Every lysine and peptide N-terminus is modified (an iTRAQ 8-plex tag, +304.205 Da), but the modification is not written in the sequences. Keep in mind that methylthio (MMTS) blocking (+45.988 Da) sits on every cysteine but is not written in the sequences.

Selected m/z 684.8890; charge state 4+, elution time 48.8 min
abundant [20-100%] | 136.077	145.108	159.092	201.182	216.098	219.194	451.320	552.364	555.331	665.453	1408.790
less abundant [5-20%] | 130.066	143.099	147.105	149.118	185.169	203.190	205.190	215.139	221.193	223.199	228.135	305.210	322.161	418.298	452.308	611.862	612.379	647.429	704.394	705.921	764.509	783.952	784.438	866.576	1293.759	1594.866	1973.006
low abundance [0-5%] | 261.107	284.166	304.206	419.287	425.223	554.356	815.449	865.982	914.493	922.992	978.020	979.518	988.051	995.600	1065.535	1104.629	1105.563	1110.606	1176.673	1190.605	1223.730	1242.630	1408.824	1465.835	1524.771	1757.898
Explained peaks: 451.32 (y1); 552.36 (y2); 665.45 (y3); 764.51 (y4); 995.60 (b3); 555.33 (b4²⁺); 611.86 (b5²⁺); 1293.76 (b6); 1408.79 (b7); 1594.87 (b8); 1757.90 (b9); 922.99 (b10²⁺); 1973.01 (b11); 647.43 (y3-H2O); 978.02 (b11-H2O²⁺); 215.14 (IT internal); 216.10 (SQ internal); 228.14 (NL internal); 136.08 (imm Y); 159.09 (imm W); 305.21 (whole tag)
Best hit: KEENLADWYSQVITK
Match probability: 99%
Alternative assignments: -
Modifications: only the fixed ones
Formula: C103[13C]21H198N29[15N]3O36
Monoisotopic mass: 2735.5262 Da
Precursor mass error: +0.3 ppm
Bond coverage: 12 of 14
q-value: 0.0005
Taxon: Homo sapiens
Residues whose order the peaks leave open: K1-E3

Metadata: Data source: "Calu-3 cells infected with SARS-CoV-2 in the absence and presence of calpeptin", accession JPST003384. Biological source: Homo sapiens. Proteolysis was carried out with trypsin. The mass spectrometer used for acquisition was TripleTOF 5600.